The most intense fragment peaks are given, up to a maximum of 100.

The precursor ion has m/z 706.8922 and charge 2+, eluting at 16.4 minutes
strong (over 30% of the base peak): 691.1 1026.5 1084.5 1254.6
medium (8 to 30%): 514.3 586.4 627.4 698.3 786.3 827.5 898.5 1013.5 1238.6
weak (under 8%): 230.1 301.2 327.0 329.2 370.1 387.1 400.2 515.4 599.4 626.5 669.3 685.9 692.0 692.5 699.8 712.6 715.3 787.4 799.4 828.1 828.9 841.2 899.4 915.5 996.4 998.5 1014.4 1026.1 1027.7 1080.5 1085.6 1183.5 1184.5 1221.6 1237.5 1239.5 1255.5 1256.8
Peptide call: (+229.16)-VANLAEAQPDR
ID confidence: near certain, 99%
Calculated mass: 1411.7622 Da; Backbone bonds with an ion: 8 of 10; From protein: Glycine--tRNA ligase beta subunit (glyS, P67031); Protein positions: 58-68; Precursor neutral mass: 1411.770 Da; Residues the ladder does not order: A5-E6, P9-D10
Fragment matches: 301.2 is a_1+ | 329.2 is b_1+ | 370.1 is y_3-NH3+ | 387.1 is y_3+ | 400.2 is b_2+ | 514.3 is b_3+ | 515.4 is b_3+ iso1 | 586.4 is y_5+ | 599.4 is a_4+ | 627.4 is b_4+ | 786.3 is y_7+ | 787.4 is y_7+ iso1 | 799.4 is a_6+ | 827.5 is b_6+ | 898.5 is b_7+ | 998.5 is a_8+ | 1013.5 is y_9+ | 1014.4 is y_9+ iso1 | 1026.5 is b_8+ | 1027.7 is b_8+ iso1 | 1084.5 is y_10+ | 1085.6 is y_10+ iso1 | 1221.6 is b_10-NH3+ | 1238.6 is b_10+ | 1239.5 is b_10+ iso1

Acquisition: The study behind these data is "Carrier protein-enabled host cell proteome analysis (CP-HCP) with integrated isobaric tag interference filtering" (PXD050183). The material is from Escherichia coli. Conditions of this sample: strain: DH5-alpha; material: cell lysate digest; medium: LB broth. Protease used: trypsin. The spectra come from Orbitrap Fusion, and fragmentation was by CID. Fragment tolerance: 0.5 m/z.